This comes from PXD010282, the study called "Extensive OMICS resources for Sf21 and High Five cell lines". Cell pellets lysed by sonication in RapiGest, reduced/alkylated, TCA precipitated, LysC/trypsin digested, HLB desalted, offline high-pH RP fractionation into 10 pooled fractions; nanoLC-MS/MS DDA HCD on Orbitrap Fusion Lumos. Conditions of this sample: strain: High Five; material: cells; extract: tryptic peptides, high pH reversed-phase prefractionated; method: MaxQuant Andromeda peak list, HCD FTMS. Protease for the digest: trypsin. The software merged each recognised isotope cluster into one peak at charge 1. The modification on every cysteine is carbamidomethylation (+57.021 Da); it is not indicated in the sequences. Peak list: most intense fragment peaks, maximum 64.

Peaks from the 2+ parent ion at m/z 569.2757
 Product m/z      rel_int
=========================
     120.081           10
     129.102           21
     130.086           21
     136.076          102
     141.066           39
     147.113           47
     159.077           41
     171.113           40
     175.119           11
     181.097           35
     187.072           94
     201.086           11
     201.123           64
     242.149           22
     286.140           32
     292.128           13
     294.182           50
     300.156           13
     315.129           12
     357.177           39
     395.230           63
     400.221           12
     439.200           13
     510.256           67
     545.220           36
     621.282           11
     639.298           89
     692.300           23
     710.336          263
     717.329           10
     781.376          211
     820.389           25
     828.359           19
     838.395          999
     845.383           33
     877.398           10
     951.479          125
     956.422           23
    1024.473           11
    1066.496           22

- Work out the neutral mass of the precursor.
  M = (m/z − 1.00728) × 2 = 1136.537 Da.

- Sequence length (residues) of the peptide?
  Residues: 11.

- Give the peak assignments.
  y1 +K 147.113 | y2 +F 294.182 | y3 +T 395.230 | y4 +D 510.256 | y5 +E 639.298 | y6 +A 710.336 | y7 +A 781.376 | y8 +G 838.395 | y9 +I 951.479 | b2 +AD 187.072 | b3 +I 300.156 | b4 +G 357.177 | y1-H2O 129.102 | y1-NH3 130.086 | y8-H2O 820.389 | a2 159.077 | int(IG) 171.113 | int(AE) 201.086 | int(IGA) 242.149 | int(DIG) 286.140 | imm F 120.081

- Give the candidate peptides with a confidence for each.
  {"ADIGAAEDTFK": "99%"}

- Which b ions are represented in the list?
  b2, b3 and b4.

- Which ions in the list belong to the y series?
  y1, y2, y3, y4, y5, y6, y7, y8 and y9.

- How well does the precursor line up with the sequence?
  The error is +1.7 ppm, given a calculated m/z of 569.2748.

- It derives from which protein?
  MICOS complex subunit MIC60 (LOC113494706, A0A7E5VKW5, Trichoplusia ni), residues 315 to 325.